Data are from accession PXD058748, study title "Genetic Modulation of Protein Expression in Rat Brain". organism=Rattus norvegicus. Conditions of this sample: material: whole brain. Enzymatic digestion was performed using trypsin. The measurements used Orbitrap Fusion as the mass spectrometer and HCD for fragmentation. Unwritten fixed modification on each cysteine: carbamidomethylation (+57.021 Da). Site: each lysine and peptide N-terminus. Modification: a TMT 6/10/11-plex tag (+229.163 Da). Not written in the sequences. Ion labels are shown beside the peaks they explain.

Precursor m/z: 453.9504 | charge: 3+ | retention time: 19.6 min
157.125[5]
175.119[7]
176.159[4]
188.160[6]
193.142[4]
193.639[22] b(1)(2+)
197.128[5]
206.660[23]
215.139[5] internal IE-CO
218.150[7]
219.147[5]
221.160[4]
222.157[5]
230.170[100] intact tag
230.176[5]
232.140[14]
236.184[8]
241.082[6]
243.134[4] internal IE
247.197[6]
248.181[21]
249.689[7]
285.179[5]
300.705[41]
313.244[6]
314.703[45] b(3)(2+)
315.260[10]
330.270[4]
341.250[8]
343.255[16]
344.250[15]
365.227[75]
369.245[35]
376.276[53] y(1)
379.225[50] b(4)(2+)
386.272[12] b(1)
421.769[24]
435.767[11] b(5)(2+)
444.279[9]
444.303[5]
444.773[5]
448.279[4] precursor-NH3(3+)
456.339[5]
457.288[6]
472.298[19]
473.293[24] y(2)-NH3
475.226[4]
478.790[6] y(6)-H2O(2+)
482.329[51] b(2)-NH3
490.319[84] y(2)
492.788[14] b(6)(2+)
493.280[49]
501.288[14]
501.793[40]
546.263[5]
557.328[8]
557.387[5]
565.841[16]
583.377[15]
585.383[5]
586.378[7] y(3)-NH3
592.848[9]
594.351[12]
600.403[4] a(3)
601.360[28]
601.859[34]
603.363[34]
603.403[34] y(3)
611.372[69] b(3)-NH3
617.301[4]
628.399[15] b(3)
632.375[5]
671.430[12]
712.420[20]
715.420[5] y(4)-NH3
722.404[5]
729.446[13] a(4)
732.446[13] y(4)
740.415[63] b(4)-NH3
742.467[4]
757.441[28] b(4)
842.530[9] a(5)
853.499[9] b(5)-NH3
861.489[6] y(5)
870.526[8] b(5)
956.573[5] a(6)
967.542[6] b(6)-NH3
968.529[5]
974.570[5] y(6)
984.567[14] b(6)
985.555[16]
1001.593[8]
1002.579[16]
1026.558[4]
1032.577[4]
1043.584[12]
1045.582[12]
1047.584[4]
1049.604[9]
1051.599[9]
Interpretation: RIEELNK
Probability correct: 0.99
Formula: C54[13C]8H108N14[15N]2O17 | Theoretical neutral mass: 1358.8287 Da | Matched intensity: 48% | Bond coverage: 6 of 6 | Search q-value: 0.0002